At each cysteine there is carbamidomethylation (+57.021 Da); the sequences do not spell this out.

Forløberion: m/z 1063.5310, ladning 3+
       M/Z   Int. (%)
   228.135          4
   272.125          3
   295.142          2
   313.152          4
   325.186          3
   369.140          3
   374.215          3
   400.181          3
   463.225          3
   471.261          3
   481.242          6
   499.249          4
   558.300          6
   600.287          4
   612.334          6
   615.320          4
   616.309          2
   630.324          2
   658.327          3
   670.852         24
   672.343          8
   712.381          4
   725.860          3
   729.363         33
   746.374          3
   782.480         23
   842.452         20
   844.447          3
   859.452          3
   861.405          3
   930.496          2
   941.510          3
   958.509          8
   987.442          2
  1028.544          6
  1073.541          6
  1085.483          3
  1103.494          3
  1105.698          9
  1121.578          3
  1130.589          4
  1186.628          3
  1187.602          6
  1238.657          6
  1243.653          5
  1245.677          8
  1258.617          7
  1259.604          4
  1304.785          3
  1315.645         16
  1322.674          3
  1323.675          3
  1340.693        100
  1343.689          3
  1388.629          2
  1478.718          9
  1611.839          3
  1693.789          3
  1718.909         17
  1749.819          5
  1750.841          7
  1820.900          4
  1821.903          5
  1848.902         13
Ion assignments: 374.215 is y3 +AQR; 558.300 is y5 +PS; 615.320 is y6 +G; 672.343 is y7 +G; 729.363 is y8 +G; 842.452 is y9 +I; 941.510 is y10 +V; 471.261 is y10^2+; 1028.544 is y11 +S; 1186.628 is y13 +GT; 1243.653 is y14 +G; 1340.693 is y15 +P; 670.852 is y15^2+; 1611.839 is y18 +DGV; 712.381 is b6; 859.452 is b7 +F; 958.509 is b8 +V; 1073.541 is b9 +D; 1187.602 is b11 +GG; 1258.617 is b12 +A; 1315.645 is b13 +G; 658.327 is b13^2+; 1478.718 is b14 +Y; 1749.819 is b17 +VDG; 1848.902 is b18 +V; 1322.674 is y15-H2O; 1323.675 is y15-NH3; 1820.900 is a18; 228.135 is internal IN; 272.125 is internal VDG; 313.152 is internal PGGT; 400.181 is internal PGGTS; 499.249 is internal PGGTSV; 1821.903 is a18 M+1
Top candidate: VINFHTFVDGGAGYVDGVPGGTSVIGGGPSAQR, confident, 99%
PTMs: none | Molecular formula: C141H214N40O45 | Mass error: +0.8 ppm | Share of listed intensity explained: 70% | Cleavages seen: 21 of 32 | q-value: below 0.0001 | Order not shown by the fragments: V1-T6, D16-G17, G21-T22, P29-S30, A31-R33

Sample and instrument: Enzymatic digestion was performed using trypsin. Fragmented by HCD.